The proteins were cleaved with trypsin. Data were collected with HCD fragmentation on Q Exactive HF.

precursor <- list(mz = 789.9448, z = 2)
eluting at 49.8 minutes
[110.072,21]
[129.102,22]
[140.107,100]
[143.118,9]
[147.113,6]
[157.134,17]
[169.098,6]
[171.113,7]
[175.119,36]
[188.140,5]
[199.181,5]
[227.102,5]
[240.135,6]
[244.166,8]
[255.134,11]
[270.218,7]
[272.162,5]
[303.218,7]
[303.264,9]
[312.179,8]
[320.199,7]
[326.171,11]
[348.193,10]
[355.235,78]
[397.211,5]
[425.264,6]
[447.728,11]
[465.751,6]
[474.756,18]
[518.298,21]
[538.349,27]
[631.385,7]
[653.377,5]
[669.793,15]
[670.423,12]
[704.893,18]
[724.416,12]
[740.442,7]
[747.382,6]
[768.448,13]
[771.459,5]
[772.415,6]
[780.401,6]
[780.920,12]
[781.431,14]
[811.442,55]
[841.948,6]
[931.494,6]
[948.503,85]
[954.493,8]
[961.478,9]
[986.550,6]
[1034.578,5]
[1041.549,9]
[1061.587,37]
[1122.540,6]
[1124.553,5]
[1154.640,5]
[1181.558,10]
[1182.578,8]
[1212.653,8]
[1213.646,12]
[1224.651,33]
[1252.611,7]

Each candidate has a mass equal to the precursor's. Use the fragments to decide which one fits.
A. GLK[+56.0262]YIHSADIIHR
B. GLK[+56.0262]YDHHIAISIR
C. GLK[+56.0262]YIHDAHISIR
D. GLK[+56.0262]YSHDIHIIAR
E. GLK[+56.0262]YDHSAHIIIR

Choice A (GLK[+56.0262]YIHSADIIHR). Matched b and y ions stand at 19 for A, 7 for B, 13 for C, 7 for D and 7 for E.

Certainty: 90%
Fragment annotation: y(8) at 948.503, b(3) at 355.235, y(7) at 811.442, y(9) at 1061.587, y(1) at 175.119, y(10) at 1224.651, y(4) at 538.349, imm. H at 110.072, b(4) at 518.298, y(8)++ at 474.756, y(11)++ at 704.893, precursor-NH3++ at 781.431, b(6) at 768.448, y(6) at 724.416, internal K[+56.0262]Y at 348.193, b(9) at 1041.549, a(2) at 143.118, y(2) at 312.179, b(2) at 171.113, b(5) at 631.385, internal K[+56.0262]Y-CO at 320.199, y(3) at 425.264, y(8)-H2O++ at 465.751, y(5) at 653.377, b(10) at 1154.640